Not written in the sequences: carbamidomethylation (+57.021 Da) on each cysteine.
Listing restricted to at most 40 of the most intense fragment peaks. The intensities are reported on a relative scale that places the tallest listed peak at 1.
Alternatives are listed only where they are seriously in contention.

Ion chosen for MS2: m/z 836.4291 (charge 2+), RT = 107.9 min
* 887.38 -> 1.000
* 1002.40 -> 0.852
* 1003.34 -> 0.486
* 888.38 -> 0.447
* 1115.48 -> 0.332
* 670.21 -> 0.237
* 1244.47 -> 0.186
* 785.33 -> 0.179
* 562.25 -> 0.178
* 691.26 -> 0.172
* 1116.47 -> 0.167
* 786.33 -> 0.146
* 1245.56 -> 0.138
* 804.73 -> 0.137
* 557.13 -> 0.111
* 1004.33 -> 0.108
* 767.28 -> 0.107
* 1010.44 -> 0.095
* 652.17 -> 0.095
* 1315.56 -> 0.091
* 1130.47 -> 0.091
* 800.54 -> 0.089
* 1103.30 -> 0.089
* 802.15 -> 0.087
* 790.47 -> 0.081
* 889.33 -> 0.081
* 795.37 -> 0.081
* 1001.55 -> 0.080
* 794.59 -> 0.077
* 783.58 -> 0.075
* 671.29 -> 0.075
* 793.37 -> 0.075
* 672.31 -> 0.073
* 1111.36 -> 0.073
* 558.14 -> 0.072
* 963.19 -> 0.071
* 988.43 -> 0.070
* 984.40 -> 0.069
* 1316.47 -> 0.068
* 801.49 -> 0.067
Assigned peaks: 887.38 [y_7], 1002.40 [y_8], 1003.34 [y_8 M+1], 888.38 [y_7 M+1], 1115.48 [y_9], 670.21 [b_7], 1244.47 [y_10], 785.33 [b_8], 562.25 [y_4], 691.26 [y_5], 1116.47 [y_9 M+1], 1245.56 [y_10 M+1], 557.13 [b_6], 767.28 [b_8-H2O], 652.17 [b_7-H2O], 1315.56 [y_11], 790.47 [y_6], 671.29 [b_7 M+1], 984.40 [y_8-H2O], 1316.47 [y_11 M+1]
Peptide call: GAVEAELDPVEYTLR(+10)
Certainty: 99%
Modified residues: a heavy SILAC label on R15
Chemical formula: C67[13C]6H116N14[15N]4O26
Calculated mass: 1670.8391 Da
Precursor error: +2.7 ppm
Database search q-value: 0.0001

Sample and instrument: The sample was obtained from Homo sapiens. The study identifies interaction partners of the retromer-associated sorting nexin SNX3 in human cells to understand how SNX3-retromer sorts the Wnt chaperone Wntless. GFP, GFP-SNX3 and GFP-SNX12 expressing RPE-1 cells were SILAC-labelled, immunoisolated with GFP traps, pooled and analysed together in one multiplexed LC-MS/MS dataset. Conditions of this sample: strain: RPE-1; material: cell lysate; extract: GFP nanotrap immunoprecipitation; silac channels: GFP (light), GFP-SNX3 (medium), GFP-SNX12 (heavy). Cleavage enzyme: trypsin. Instrument and fragmentation method: LTQ Orbitrap Velos, CID. Expect fragment mass errors of up to 0.5 m/z.